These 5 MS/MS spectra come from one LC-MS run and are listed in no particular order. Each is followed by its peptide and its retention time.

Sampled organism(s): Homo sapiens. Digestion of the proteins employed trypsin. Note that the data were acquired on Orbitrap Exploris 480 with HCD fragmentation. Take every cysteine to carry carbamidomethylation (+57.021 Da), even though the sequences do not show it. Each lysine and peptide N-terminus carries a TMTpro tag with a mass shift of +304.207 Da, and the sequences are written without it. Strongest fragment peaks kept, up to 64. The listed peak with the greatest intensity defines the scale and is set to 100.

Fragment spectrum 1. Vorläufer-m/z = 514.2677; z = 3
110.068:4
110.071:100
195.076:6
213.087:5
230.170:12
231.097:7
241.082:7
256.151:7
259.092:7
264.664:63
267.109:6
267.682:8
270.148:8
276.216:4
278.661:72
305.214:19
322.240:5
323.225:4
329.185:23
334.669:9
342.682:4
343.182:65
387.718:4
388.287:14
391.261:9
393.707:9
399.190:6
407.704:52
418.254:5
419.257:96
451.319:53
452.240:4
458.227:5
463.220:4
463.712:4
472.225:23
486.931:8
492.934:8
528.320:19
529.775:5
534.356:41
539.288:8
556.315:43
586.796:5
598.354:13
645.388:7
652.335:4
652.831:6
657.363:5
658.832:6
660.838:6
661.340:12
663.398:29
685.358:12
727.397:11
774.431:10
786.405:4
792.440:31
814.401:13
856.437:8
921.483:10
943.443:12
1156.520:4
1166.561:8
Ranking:
* NHEEEM(ox)K: almost certain, 99%
Fragment annotation:
- 110.07: immonium H
- 231.10: EE-CO internal
- 241.08: EE-H2O internal
- 259.09: EE internal
- 267.11: HE internal
- 270.15: b2-NH3²⁺
- 278.66: b2²⁺
- 305.21: cleaved tag
- 334.67: b3-NH3²⁺
- 343.18: b3²⁺
- 391.26: a1
- 399.19: b4-NH3²⁺
- 407.70: b4²⁺
- 419.26: b1
- 451.32: y1
- 463.22: b5-H2O²⁺
- 463.71: b5-NH3²⁺
- 472.23: b5²⁺
- 492.93: prec-CH4SO³⁺
- 528.32: a2
- 534.36: y2-CH4SO
- 539.29: b2-NH3
- 556.32: b2
- 598.35: y2
- 657.36: a3
- 663.40: y3-CH4SO
- 685.36: b3
- 727.40: y3
- 786.41: a4
- 792.44: y4-CH4SO
- 814.40: b4
- 856.44: y4
- 921.48: y5-CH4SO
- 943.44: b5
Recorded at 21.4 min

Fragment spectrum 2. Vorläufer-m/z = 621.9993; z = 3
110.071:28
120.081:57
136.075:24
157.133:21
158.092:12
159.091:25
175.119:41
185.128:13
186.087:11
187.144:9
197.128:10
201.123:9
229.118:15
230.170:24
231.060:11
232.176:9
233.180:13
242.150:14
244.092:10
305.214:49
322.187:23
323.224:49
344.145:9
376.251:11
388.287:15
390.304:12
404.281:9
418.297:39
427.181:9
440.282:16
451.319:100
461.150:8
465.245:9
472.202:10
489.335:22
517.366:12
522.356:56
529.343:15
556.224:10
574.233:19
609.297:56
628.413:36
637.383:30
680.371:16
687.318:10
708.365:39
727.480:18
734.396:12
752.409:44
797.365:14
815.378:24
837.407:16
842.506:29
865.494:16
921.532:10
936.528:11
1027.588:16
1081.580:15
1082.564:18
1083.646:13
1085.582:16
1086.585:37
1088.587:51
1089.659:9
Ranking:
* CSGVEGQDVVQLLR: almost certain, 99%
Fragment annotation:
- 158.09: y1-NH3
- 175.12: y1
- 305.21: cleaved tag
- 465.25: b1
- 529.34: y4
- 609.30: b3
- 628.41: y5
- 680.37: a4
- 708.37: b4
- 727.48: y6
- 837.41: b5
- 842.51: y7
- 1027.59: y9
Recorded at 82.3 min

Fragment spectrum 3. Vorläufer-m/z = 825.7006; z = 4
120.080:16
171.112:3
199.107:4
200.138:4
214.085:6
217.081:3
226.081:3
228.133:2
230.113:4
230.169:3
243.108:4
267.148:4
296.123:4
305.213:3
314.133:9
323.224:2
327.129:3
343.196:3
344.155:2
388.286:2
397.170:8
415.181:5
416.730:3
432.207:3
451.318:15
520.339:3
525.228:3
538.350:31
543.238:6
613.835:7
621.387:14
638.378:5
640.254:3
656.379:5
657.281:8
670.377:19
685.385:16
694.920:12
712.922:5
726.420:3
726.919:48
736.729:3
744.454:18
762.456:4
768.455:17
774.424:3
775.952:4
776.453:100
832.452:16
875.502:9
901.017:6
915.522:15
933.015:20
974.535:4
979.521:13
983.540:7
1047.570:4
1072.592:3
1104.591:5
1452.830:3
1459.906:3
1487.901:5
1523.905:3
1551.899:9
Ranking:
* FNRPFLM(ox)IIVPTDTQNIFFM(ox)SK: almost certain, 99%
Fragment annotation:
- 120.08: immonium F
- 171.11: PT-CO internal
- 199.11: PT internal
- 200.14: NI-CO internal
- 217.08: TD internal
- 228.13: NI internal
- 230.11: TQ internal
- 243.11: QN internal
- 296.12: PTD-H2O internal
- 305.21: cleaved tag
- 314.13: PTD internal
- 343.20: y3²⁺
- 344.16: TQN internal
- 415.18: PTDT internal
- 416.73: y4²⁺
- 451.32: y1
- 520.34: y2-H2O
- 538.35: y2
- 543.24: PTDTQ internal
- 613.84: b7²⁺
- 621.39: y3-CH4SO
- 657.28: PTDTQN internal
- 670.38: b8²⁺
- 685.39: y3
- 726.92: b9²⁺
- 768.46: y4-CH4SO
- 776.45: b10²⁺
- 832.45: y4
- 875.50: b12²⁺
- 915.52: y5-CH4SO
- 933.02: b13²⁺
- 974.54: b14-H2O²⁺
- 979.52: y5
- 983.54: b14²⁺
- 1047.57: b15²⁺
- 1104.59: b16²⁺
- 1452.83: b9
- 1487.90: b10-CH4SO
- 1523.91: a10
- 1551.90: b10
Recorded at 103.8 min

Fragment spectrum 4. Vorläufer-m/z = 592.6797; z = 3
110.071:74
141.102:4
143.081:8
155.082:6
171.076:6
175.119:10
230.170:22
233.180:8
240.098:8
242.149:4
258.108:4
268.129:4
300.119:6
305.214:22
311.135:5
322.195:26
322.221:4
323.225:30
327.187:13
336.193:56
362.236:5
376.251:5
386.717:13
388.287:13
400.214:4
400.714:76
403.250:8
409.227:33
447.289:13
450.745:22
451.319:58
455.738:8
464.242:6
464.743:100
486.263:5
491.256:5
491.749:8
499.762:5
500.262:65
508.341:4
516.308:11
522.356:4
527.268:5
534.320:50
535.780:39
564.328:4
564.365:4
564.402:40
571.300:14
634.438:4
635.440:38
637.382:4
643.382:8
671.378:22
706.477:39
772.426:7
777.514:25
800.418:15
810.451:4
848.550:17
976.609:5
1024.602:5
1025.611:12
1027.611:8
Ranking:
* AASHEQAAAALK: almost certain, 99%
Fragment annotation:
- 110.07: immonium H
- 143.08: AA internal
- 240.10: EQ-H2O internal
- 258.11: EQ internal
- 305.21: cleaved tag
- 327.19: b4-H2O²⁺
- 336.19: b4²⁺
- 376.25: b1
- 400.71: b5²⁺
- 447.29: b2
- 451.32: y1
- 455.74: b6-H2O²⁺
- 464.74: b6²⁺
- 491.26: b7-H2O²⁺
- 491.75: b7-NH3²⁺
- 500.26: b7²⁺
- 516.31: b3-H2O
- 527.27: b8-NH3²⁺
- 534.32: b3
- 535.78: b8²⁺
- 564.40: y2
- 571.30: b9²⁺
- 635.44: y3
- 643.38: a4
- 671.38: b4
- 706.48: y4
- 772.43: a5
- 777.51: y5
- 800.42: b5
- 848.55: y6
- 976.61: y7
Recorded at 37.5 min

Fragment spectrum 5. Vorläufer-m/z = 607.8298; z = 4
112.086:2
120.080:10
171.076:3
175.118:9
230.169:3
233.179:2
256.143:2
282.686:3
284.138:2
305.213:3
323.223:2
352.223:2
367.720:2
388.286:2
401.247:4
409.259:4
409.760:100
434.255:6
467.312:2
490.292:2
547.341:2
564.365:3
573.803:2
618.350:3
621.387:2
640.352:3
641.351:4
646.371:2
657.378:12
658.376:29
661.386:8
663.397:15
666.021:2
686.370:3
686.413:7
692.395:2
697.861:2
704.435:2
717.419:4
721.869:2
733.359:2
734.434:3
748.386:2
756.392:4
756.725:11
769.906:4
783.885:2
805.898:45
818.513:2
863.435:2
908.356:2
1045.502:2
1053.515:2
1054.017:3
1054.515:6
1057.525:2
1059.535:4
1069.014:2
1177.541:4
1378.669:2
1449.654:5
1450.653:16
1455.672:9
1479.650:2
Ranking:
* ELRPWCFTTDPNKR: almost certain, 99%
Fragment annotation:
- 112.09: immonium R-NH3
- 120.08: immonium F
- 175.12: y1
- 256.14: PW-CO internal
- 284.14: PW internal
- 305.21: cleaved tag
- 352.22: b3²⁺
- 401.25: y4-NH3²⁺
- 409.76: y4²⁺
- 434.26: b1
- 547.34: b2
- 573.80: b6²⁺
- 686.41: b3-NH3
- 697.86: b8²⁺
- 704.44: y3-NH3
- 721.87: y9²⁺
- 748.39: b9²⁺
- 805.90: b10²⁺
- 818.51: y4
- 863.44: y11²⁺
Recorded at 66.0 min